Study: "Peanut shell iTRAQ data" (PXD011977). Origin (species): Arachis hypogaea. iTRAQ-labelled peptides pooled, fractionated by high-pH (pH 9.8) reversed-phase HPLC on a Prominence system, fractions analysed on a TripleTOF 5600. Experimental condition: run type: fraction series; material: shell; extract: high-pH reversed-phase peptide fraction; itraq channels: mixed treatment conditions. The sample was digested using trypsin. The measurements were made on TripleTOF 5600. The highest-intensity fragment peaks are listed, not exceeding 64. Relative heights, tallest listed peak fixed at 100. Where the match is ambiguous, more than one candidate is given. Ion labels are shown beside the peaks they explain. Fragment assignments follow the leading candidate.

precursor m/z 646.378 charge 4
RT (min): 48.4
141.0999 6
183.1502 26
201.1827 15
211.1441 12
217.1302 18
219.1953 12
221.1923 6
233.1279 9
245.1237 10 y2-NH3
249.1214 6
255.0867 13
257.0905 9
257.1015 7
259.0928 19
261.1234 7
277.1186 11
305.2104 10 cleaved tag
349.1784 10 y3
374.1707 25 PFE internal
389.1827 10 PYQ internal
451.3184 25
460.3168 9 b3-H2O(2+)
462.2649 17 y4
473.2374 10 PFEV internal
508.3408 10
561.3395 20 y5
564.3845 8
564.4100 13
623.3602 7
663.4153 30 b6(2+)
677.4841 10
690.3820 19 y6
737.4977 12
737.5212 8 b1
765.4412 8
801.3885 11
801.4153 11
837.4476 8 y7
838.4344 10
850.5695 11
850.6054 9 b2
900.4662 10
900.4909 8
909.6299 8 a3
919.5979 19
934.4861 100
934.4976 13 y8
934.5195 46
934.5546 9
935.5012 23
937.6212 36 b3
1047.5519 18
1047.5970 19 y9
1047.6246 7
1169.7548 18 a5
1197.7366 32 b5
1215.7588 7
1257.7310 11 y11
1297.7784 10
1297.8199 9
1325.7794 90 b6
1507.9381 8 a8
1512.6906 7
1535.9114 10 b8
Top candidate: (+304.21)-K(+304.21)LSPYQPILPFEVLSSR
Confidence: 99%
Molecular formula: C107[13C]14H196N28[15N]2O31
Monoisotopic mass: 2581.5093 Da
Bond coverage: 12 of 16
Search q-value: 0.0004